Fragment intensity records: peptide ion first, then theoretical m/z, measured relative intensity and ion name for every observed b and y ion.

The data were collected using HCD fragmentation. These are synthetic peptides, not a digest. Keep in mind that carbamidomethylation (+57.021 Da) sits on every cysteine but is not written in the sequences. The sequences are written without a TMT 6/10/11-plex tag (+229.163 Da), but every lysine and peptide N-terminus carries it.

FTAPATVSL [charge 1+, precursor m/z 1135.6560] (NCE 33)
219.134	4	y2
377.239	38	b1
419.250	1	y4
478.286	70	b2
549.323	100	b3
587.340	13	y6
646.376	5	b4
658.377	2	y7
717.413	18	b5
818.461	25	b6
917.529	13	b7
1004.561	6	b8

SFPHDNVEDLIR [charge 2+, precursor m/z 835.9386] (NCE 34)
175.119	54	y1
317.202	75	b1
401.287	88	y3
464.271	100	b2
513.764	12	b7^2+
516.314	33	y4
555.781	17	y9^2+
604.307	21	y10^2+
635.799	75	b9^2+
692.341	21	b10^2+
698.382	17	b4
813.409	62	b5
858.468	92	y7
973.495	21	y8
1110.554	12	y9
1155.563	12	b8
1207.607	100	y10
1270.590	38	b9
1354.675	25	y11
1496.758	12	b11

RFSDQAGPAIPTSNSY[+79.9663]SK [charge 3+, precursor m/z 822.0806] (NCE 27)
368.203	7	b4^2+
376.276	2	y1
397.188	1	y4^2+
432.232	2	b5^2+
463.308	4	y2
467.751	3	b6^2+
496.262	4	b7^2+
497.726	1	y6^2+
544.788	2	b8^2+
580.307	35	b9^2+
596.776	56	y8^2+
620.372	2	b3
636.849	100	b10^2+
653.318	7	y9^2+
685.375	3	b11^2+
706.337	3	y3
735.399	6	b4
735.899	6	b12^2+
737.363	3	y11^2+
765.874	2	y12^2+
779.415	3	b13^2+
793.369	5	y4
801.392	2	y13^2+
836.436	4	b14^2+
865.422	3	y14^2+
879.952	2	b15^2+
907.412	3	y5
934.494	3	b6
991.516	3	b7
994.444	4	y6
1001.467	1	b16^2+
1095.492	2	y7
1159.606	4	b9
1192.545	41	y8
1272.690	16	b10
1305.629	1	y9

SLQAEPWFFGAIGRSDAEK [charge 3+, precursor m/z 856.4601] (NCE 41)
317.202	81	b1
376.276	42	y1
430.286	52	b2
505.318	9	y2
558.345	100	b3
576.355	28	y3
629.382	56	b4
691.382	8	y4
758.425	76	b5
778.414	11	y5
855.477	8	b6
905.478	4	y14^2+
991.537	3	y7
996.512	4	b16^2+
1041.557	6	b7
1188.625	3	b8
1232.680	5	y10
1379.748	4	y11
1526.816	4	y12
1809.948	4	y14

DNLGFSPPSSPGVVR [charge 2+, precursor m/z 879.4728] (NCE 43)
175.119	70	y1
274.187	9	y2
345.197	90	b1
373.256	4	y3
430.277	2	y4
459.240	100	b2
527.330	40	y5
572.324	36	b3
614.362	12	y6
629.346	84	b4
701.394	6	y7
776.414	42	b5
798.447	17	y8
863.446	50	b6
895.500	54	y9
982.532	19	y10
1129.600	8	y11
1186.621	20	y12
1299.706	6	y13
1413.749	15	y14

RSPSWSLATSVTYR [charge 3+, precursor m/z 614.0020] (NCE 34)
175.119	93	y1
193.639	6	b1^2+
237.155	14	b2^2+
329.198	23	b4^2+
338.182	10	y2
386.271	10	b1
439.230	19	y3
465.753	75	b6^2+
522.295	70	b7^2+
538.298	32	y4
557.814	63	b8^2+
625.330	63	y5
651.854	43	b10^2+
657.388	10	b4
701.388	16	b11^2+
726.378	82	y6
751.912	26	b12^2+
797.415	100	y7
843.467	47	b5
910.499	28	y8
930.500	12	b6
997.531	23	y9
1043.583	8	b7